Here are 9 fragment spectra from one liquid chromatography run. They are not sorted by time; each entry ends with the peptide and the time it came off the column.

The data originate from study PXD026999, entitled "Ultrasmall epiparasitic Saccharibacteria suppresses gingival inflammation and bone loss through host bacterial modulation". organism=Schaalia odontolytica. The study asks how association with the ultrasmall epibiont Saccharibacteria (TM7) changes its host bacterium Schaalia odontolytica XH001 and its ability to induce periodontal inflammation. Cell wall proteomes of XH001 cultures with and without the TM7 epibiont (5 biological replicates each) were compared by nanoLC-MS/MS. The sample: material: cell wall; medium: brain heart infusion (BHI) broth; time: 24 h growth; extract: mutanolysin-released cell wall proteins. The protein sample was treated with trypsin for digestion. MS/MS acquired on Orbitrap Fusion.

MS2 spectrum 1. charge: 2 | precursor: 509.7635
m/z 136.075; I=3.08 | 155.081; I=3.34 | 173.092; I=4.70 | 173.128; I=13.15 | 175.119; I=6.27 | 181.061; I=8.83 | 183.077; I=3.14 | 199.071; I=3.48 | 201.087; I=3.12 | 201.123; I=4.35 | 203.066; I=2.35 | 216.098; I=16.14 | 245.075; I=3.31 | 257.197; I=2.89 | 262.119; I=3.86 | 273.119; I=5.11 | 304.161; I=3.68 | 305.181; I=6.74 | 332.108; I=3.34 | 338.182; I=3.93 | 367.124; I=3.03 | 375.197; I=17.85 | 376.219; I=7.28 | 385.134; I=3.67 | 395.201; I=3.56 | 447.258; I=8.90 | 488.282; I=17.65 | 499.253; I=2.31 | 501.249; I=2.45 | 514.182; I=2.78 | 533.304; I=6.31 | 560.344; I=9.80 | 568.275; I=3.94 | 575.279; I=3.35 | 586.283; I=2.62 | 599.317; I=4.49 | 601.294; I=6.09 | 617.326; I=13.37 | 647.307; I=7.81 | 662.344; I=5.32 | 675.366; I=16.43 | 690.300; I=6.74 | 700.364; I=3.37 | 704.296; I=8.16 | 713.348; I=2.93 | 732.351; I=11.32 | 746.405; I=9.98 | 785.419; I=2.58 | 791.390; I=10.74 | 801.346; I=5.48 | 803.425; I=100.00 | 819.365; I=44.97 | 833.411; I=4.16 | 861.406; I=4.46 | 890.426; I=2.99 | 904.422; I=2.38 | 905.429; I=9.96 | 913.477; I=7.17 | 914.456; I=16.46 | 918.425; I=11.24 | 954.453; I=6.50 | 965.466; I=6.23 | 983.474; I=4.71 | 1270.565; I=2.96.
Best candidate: SQGADLAASAK
P(correct): 99%
Peak labels: 199.071 b2-NH3 | 201.123 y2-NH3 | 216.098 b2 | 273.119 b3 | 305.181 y3 | 376.219 y4 | 447.258 y5 | 501.249 parent-NH3(2+) | 560.344 y6 | 675.366 y7 | 746.405 y8 | 785.419 y9-H2O | 803.425 y9 | 913.477 y10-H2O | 914.456 y10-NH3
Eluted at 110.1 min

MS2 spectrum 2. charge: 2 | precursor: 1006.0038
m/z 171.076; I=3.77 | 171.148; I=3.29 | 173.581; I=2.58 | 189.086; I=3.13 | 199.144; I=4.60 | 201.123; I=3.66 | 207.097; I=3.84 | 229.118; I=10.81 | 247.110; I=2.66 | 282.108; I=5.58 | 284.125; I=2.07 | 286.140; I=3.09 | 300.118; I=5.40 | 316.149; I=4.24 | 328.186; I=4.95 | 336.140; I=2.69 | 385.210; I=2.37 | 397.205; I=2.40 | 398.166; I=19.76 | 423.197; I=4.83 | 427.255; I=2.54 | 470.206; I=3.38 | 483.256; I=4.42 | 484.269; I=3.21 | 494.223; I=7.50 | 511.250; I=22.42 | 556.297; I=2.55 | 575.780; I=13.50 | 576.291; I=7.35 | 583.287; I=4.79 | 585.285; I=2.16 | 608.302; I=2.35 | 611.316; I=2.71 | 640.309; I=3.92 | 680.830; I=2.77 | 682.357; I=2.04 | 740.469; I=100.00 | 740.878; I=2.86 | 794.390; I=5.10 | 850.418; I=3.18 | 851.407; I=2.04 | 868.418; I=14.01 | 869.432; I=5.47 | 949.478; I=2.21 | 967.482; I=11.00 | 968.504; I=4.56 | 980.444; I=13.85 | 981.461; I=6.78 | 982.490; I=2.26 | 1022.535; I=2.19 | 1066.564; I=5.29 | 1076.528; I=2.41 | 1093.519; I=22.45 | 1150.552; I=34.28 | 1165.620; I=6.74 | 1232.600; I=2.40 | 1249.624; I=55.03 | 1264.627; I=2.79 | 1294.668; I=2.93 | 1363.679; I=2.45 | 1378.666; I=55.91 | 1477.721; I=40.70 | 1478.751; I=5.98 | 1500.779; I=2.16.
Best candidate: NPADLPWGELGVEVVVEST
P(correct): 99%
Peak labels: 171.148 internal-VV-CO | 189.086 y2-H2O | 199.144 internal-VV | 201.123 internal-DL-CO | 207.097 y2 | 229.118 internal-DL | 284.125 internal-PAD | 286.140 internal-GVE | 316.149 internal-VES | 328.186 internal-VEV | 336.140 y3 | 385.210 internal-GVEV | 397.205 internal-PADL | 398.166 b4 | 427.255 internal-VEVV | 483.256 a5 | 494.223 b5-NH3 | 511.250 b5 | 583.287 internal-PWGEL | 608.302 b6 | 640.309 internal-PWGELG | 794.390 b7 | 851.407 b8 | 980.444 b9 | 1093.519 b10 | 1150.552 b11 | 1232.600 b12-NH3 | 1249.624 b12 | 1378.666 b13 | 1477.721 b14 | 1500.779 y14
Eluted at 159.7 min

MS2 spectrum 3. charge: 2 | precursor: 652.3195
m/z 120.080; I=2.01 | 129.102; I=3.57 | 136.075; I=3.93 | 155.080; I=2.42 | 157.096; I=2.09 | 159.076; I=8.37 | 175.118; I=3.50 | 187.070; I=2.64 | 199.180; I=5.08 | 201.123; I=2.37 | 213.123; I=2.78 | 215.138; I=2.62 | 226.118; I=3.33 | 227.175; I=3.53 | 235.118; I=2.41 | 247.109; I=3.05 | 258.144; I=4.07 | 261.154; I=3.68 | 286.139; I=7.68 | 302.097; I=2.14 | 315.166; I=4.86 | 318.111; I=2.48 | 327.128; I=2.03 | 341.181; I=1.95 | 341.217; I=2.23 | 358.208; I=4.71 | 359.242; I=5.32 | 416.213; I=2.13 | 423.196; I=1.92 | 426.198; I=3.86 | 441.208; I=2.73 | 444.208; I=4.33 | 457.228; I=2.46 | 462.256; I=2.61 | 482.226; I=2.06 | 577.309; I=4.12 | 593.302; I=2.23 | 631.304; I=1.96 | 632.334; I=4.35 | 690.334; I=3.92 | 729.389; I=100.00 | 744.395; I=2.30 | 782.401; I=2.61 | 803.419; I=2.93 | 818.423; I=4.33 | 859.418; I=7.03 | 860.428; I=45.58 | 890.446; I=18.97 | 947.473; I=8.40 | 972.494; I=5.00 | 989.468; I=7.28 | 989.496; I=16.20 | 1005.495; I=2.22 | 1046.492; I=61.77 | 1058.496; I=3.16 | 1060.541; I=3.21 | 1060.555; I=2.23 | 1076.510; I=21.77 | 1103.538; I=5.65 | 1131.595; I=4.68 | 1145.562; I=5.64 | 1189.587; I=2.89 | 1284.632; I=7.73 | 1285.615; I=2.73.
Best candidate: SAVGEMPSADALR
P(correct): 99%
Peak labels: 129.102 internal-VG-CO | 157.096 internal-VG | 159.076 b2 | 175.118 y1 | 187.070 internal-GE | 258.144 b3 | 286.139 internal-VGE | 315.166 b4 | 318.111 internal-GEM | 359.242 y3 | 416.213 a5 | 426.198 b5-H2O | 444.208 b5 | 632.334 y6 | 729.389 y7 | 860.428 y8 | 989.468 y9 | 1046.492 y10 | 1145.562 y11
Eluted at 144.3 min

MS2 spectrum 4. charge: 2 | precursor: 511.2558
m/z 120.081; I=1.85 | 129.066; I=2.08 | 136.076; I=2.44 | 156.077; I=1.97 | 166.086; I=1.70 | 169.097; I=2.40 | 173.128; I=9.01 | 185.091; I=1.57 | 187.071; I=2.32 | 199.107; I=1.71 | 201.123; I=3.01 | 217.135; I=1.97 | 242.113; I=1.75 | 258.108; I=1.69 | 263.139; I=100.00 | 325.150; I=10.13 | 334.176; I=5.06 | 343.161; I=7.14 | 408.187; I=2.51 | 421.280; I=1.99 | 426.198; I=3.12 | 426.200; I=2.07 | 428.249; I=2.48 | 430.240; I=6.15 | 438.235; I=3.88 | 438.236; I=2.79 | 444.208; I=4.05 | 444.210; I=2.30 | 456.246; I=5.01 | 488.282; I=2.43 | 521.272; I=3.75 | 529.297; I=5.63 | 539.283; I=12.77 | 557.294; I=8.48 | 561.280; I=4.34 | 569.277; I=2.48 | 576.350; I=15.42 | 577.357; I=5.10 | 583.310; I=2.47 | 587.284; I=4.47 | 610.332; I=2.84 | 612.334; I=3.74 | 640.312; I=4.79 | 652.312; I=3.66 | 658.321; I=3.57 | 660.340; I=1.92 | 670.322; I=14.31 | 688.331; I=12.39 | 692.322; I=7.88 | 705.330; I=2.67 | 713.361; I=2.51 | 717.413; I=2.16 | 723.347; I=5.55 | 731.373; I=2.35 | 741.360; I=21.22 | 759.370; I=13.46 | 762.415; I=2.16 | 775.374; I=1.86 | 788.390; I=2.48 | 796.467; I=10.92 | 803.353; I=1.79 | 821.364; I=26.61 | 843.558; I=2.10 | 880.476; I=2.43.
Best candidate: TPSGTIMAPF
P(correct): 99%
Peak labels: 120.081 imm. F | 166.086 y1 | 169.097 internal-AP | 185.091 internal-PS | 199.107 b2 | 242.113 internal-PSG | 263.139 y2 | 325.150 b4-H2O | 334.176 y3 | 343.161 b4 | 426.198 b5-H2O | 444.208 b5 | 456.246 internal-PSGTI | 529.297 a6 | 539.283 b6-H2O | 557.294 b6 | 587.284 internal-PSGTIM | 660.340 a7 | 670.322 b7-H2O | 688.331 b7 | 731.373 a8 | 741.360 b8-H2O | 759.370 b8
Eluted at 141.7 min

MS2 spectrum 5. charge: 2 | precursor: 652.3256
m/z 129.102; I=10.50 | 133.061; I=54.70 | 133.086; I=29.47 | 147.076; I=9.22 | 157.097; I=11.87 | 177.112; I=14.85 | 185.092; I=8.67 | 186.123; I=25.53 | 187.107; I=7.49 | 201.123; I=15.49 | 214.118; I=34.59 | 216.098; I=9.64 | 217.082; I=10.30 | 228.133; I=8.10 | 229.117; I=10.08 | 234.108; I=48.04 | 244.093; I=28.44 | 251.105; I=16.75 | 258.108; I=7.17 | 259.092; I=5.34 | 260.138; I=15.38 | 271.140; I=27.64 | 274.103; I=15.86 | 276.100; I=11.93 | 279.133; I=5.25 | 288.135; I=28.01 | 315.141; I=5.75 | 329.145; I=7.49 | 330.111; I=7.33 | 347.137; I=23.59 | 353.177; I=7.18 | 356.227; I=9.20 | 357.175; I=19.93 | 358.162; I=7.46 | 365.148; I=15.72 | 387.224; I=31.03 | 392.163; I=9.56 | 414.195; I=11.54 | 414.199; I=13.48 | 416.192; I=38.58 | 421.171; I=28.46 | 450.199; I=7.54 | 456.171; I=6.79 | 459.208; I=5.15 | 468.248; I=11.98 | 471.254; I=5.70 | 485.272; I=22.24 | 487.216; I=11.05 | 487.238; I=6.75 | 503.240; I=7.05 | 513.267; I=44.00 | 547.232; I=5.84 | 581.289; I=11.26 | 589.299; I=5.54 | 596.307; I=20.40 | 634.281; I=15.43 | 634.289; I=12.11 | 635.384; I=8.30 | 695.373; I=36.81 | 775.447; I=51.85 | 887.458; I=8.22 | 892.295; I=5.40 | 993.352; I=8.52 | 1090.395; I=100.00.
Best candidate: VGAEGVVTVEETN
P(correct): 99%
Peak labels: 129.102 a2 | 133.061 y1 | 157.097 b2 | 216.098 y2-H2O | 217.082 y2-NH3 | 228.133 b3 | 234.108 y2 | 258.108 internal-GAE | 357.175 b4 | 358.162 internal-VEE | 414.199 b5 | 459.208 internal-TVEE | 485.272 a6 | 513.267 b6 | 695.373 b8-H2O
Eluted at 84.9 min

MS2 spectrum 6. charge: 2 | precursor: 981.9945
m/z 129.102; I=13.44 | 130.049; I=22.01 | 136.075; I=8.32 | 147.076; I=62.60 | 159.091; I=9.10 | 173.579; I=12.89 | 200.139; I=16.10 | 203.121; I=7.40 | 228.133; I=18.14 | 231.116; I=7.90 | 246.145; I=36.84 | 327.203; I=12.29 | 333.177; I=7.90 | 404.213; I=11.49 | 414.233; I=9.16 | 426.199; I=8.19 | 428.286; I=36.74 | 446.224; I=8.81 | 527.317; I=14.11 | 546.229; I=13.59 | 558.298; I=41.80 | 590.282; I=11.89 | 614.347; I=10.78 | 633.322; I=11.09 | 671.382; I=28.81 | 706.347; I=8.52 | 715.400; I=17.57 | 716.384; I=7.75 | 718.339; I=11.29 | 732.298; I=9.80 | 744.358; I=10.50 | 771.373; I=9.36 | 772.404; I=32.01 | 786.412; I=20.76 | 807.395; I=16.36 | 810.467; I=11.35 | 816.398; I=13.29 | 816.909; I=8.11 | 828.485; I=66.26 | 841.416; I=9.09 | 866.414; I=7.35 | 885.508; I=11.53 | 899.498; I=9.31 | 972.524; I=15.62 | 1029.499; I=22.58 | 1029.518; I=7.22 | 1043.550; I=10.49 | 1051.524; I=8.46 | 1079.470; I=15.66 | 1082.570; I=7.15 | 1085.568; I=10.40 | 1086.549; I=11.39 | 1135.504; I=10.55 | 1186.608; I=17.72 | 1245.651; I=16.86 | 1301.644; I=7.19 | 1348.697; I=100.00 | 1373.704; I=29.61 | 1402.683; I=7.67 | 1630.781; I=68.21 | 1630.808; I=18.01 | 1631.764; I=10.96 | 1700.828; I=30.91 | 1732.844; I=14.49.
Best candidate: LKGDLSTIGSSWQGEASVQ
P(correct): 99%
Peak labels: 130.049 y1-NH3 | 147.076 y1 | 159.091 imm. W | 228.133 y2-H2O | 246.145 y2 | 333.177 y3 | 404.213 y4 | 414.233 b4 | 527.317 b5 | 590.282 y6 | 614.347 b6 | 715.400 b7 | 718.339 y7 | 771.373 b15-H2O(2+) | 807.395 b16-NH3(2+) | 810.467 b8-H2O | 828.485 b8 | 885.508 b9 | 972.524 b10 | 1135.504 y11 | 1245.651 b12 | 1373.704 b13 | 1630.808 b16 | 1700.828 b17-NH3
Eluted at 152.4 min

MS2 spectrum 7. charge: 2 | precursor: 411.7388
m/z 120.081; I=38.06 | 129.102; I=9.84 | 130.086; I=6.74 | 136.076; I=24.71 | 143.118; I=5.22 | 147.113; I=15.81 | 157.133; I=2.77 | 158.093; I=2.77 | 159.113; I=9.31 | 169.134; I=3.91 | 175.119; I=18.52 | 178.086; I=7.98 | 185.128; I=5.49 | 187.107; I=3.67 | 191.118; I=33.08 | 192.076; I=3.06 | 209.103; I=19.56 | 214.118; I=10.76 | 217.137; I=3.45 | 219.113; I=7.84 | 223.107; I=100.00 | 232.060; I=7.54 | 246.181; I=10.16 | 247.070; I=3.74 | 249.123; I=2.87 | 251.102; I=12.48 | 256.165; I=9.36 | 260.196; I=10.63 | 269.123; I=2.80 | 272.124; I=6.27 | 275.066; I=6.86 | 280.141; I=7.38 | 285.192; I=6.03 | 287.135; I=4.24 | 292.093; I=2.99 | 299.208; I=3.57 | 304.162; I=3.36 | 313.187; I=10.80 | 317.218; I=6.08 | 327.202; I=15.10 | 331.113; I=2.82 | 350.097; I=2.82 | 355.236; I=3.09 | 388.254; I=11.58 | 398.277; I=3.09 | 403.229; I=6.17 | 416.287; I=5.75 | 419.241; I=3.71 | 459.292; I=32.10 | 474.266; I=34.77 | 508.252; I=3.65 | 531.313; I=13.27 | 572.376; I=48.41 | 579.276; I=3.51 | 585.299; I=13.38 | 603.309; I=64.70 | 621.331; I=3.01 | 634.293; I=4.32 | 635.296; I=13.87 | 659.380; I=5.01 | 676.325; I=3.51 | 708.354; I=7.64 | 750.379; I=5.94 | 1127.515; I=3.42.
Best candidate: SYIAAAVK
P(correct): 99%
Peak labels: 129.102 y1-H2O | 130.086 y1-NH3 | 136.076 imm. Y | 147.113 y1 | 214.118 internal-AAA | 223.107 a2 | 246.181 y2 | 251.102 b2 | 256.165 internal-IAA | 299.208 y3-H2O | 313.187 internal-AAAV | 317.218 y3 | 327.202 internal-IAAA | 388.254 y4 | 403.229 parent-NH3(2+) | 459.292 y5 | 572.376 y6
Eluted at 143.7 min

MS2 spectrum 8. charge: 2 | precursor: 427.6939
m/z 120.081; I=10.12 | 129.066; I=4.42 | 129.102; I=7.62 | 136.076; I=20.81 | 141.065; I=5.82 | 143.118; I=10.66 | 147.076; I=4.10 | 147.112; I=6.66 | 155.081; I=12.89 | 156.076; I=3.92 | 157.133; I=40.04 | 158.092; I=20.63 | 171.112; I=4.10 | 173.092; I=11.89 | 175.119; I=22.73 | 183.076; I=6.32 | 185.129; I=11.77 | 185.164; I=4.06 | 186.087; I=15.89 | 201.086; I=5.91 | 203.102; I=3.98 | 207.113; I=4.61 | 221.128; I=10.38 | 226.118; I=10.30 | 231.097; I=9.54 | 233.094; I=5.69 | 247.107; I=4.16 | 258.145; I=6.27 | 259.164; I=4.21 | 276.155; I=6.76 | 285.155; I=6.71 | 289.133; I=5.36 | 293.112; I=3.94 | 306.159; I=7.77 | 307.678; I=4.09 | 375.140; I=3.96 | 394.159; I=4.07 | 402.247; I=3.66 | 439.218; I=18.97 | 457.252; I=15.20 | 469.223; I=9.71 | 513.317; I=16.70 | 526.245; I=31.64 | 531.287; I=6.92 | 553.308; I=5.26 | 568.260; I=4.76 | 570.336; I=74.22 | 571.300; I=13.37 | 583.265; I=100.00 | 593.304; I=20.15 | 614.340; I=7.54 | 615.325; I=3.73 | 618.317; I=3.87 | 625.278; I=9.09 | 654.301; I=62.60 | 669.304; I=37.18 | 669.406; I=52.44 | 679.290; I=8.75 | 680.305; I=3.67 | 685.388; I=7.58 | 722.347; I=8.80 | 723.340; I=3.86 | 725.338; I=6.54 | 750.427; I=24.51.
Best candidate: EAAGGYMR
P(correct): 99%
Peak labels: 136.076 imm. Y | 158.092 y1-NH3 | 173.092 a2 | 175.119 y1 | 183.076 b2-H2O | 186.087 internal-AGG | 201.086 b2 | 289.133 y2-NH3 | 306.159 y2 | 469.223 y3 | 526.245 y4 | 583.265 y5 | 654.301 y6 | 725.338 y7
Eluted at 135.8 min

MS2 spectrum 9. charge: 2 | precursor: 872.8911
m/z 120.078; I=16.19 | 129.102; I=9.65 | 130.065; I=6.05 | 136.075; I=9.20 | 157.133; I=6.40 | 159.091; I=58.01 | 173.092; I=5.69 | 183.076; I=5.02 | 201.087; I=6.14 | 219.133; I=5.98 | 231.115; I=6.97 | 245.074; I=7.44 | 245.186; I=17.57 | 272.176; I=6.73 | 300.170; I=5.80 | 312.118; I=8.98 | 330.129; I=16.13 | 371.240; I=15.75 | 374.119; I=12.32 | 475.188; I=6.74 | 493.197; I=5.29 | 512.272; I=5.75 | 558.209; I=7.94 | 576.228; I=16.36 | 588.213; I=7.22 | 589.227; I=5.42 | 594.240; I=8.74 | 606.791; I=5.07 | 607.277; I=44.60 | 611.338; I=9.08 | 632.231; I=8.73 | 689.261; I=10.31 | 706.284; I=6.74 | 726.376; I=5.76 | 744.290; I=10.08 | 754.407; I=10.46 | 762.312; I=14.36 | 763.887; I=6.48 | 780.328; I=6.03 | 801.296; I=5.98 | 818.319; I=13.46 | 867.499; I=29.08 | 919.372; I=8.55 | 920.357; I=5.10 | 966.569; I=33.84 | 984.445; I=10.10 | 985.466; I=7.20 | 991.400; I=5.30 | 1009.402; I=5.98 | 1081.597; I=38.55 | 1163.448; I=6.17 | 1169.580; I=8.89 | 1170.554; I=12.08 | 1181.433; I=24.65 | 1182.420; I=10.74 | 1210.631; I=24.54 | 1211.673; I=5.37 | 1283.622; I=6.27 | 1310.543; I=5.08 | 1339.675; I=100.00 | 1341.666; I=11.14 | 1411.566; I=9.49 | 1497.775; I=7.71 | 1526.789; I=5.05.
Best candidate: EAEYTWNDGDFTAIL
P(correct): 99%
Peak labels: 120.078 imm. F | 136.075 imm. Y | 159.091 imm. W | 173.092 a2 | 183.076 b2-H2O | 201.087 b2 | 245.186 y2 | 312.118 b3-H2O | 330.129 b3 | 475.188 b4-H2O | 493.197 b4 | 576.228 b5-H2O | 594.240 b5 | 762.312 b6-H2O | 780.328 b6 | 1009.402 b8 | 1181.433 b10 | 1411.566 b12-H2O
Eluted at 158.6 min